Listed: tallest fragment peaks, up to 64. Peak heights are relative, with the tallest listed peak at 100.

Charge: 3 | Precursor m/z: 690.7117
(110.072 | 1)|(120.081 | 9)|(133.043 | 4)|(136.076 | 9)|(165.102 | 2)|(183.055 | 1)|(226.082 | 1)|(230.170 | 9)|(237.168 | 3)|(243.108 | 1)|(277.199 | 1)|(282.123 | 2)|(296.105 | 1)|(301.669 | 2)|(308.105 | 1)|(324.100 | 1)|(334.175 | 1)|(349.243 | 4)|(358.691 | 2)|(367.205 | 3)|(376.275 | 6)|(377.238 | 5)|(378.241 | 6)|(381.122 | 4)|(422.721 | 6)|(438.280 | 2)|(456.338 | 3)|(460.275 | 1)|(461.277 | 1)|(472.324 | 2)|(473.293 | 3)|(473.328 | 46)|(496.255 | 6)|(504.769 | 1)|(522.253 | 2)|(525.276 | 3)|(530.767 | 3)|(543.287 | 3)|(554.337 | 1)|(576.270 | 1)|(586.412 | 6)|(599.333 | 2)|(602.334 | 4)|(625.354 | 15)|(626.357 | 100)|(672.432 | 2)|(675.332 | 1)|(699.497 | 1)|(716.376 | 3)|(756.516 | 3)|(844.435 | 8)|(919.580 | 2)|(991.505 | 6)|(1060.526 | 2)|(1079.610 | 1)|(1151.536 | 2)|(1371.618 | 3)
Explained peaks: 473.328 is y2, 120.081 is imm F, 230.170 is tag ion, 136.076 is imm Y, 844.435 is b6, 376.275 is y1, 586.412 is y3, 991.505 is b7, 133.043 is imm C(cam), 381.122 is int. C[+57.0215]YG, 602.334 is b4, 756.516 is y5, 473.293 is b3, 237.168 is y2²⁺, 716.376 is b5, 1371.618 is b10, 1151.536 is b8, 919.580 is y6, 699.497 is y4, 334.175 is int. YGL, 1079.610 is y7
Peptide: [+229.1629]-ATAENQFC[+57.0215]YGLLPK[+229.1629] [firm, 99%]
Modified residues: a TMT 6/10/11-plex tag on the N-terminus, carbamidomethylation on C8 and a TMT 6/10/11-plex tag on K14
Molecular formula: C88[13C]8H150N20[15N]2O26S
Monoisotopic mass: 2069.1021 Da
Explained intensity: 41%
Bonds covered: 11 of 13
Species: Oceanidesulfovibrio marinus
Order not fixed by the main ion series: A1-A3

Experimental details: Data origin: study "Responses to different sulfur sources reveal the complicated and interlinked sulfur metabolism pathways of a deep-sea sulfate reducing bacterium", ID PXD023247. Material from Oceanidesulfovibrio marinus was analysed. Experimental condition: run type: fraction series; strain: CS1; material: cells. The proteins underwent trypsin digestion. The fragmentation method was HCD, and the measurements were made on Q Exactive Plus.